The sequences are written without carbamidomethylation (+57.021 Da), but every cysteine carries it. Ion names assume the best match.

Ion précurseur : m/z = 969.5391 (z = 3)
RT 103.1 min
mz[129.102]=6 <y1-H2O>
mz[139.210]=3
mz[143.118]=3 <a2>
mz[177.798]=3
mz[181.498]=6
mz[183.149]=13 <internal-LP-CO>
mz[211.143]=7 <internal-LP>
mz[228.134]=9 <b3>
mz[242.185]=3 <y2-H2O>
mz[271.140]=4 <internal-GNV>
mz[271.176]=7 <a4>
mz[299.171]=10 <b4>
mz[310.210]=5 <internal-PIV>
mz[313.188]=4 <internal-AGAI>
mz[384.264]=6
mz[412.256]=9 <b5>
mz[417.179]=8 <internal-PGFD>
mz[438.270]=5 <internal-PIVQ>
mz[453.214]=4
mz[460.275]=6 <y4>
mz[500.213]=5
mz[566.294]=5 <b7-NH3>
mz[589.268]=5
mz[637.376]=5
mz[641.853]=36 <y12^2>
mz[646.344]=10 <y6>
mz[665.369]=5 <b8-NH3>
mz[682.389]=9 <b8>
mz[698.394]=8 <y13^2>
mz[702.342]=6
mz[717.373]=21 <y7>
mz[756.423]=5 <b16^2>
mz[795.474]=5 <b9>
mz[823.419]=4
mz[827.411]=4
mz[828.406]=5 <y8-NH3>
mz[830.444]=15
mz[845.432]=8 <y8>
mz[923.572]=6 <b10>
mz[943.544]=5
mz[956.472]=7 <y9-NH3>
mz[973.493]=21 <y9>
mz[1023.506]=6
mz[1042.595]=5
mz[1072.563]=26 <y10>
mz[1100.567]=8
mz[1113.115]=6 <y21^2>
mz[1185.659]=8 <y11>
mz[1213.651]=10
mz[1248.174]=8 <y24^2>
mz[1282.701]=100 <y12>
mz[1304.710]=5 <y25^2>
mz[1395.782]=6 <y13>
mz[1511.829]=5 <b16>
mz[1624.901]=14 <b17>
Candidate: VAGAIGNVLKPGFDTALPIVQQAGEEALK
ID confidence: near certain, 99%
Competing matches: n/a
Modified residues: none
Chemical formula: C131H216N34O40
Calculated mass: 2905.5913 Da
Bonds covered: 15 of 28
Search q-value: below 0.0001
Observed mass: 2905.595 Da
Order not shown by the fragments: V1-G3, G6-V8, P11-A16, G24-E25, E26-K29

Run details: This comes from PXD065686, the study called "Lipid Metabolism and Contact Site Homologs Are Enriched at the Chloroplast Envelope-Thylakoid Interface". Sampled organism(s): Lathyrus oleraceus. Sample details: material: chloroplast membrane fraction; extract: sucrose gradient membrane fraction, in-gel tryptic digest. Protease: trypsin. The mass spectrometer used for acquisition was Orbitrap Eclipse.